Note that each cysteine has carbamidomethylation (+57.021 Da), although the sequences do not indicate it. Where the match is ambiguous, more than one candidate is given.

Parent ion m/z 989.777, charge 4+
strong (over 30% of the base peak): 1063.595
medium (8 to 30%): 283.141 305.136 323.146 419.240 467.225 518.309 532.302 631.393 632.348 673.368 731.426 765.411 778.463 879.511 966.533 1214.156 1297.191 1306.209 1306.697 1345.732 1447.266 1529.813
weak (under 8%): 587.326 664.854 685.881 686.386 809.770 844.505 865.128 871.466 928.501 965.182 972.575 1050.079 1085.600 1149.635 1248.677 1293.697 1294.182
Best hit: HGQPLVVLQGNNIILEHHVAQEPSPGQPSTFIVPFR, confident, 99%
Modifications: none
Calculated monoisotopic mass: 3955.0857 Da
Protein match: Basement membrane-specific heparan sulfate proteoglycan core protein (HSPG2, P98160)
Organism: Homo sapiens
Residues the ladder does not order: H1-Q3, P4-V6, G10-I13, I14-V19, P23-S24, G26-Q27, P34-R36
Interpreted peaks:
* 283.141 = internal GQP
* 305.136 = b3-H2O
* 323.146 = b3
* 419.240 = y3
* 467.225 = internal PSPGQ
* 518.309 = y4
* 532.302 = y9^2
* 587.326 = y10-H2O^2
* 631.393 = y5
* 632.348 = b6
* 664.854 = y12-NH3^2
* 673.368 = y12^2
* 685.881 = b13^2
* 686.386 = b13^2 M+1
* 731.426 = b7
* 765.411 = y14^2
* 778.463 = y6
* 809.770 = b22^3
* 844.505 = b8
* 879.511 = y7
* 965.182 = b27^3
* 966.533 = y8
* 972.575 = b9
* 1050.079 = b19^2
* 1063.595 = y9
* 1085.600 = b20^2
* 1149.635 = b21^2
* 1214.156 = b22^2
* 1248.677 = y11
* 1297.191 = b24-H2O^2
* 1306.209 = b24^2
* 1345.732 = y12
* 1447.266 = b27^2
* 1529.813 = y14

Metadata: The specimen is from Homo sapiens. Sample details: material: lung tissue; clinical group: adjacent non-malignant lung tissue; method: nanoLC-MS/MS, Q Exactive Plus, data-dependent, label-free. Fragmentation: HCD.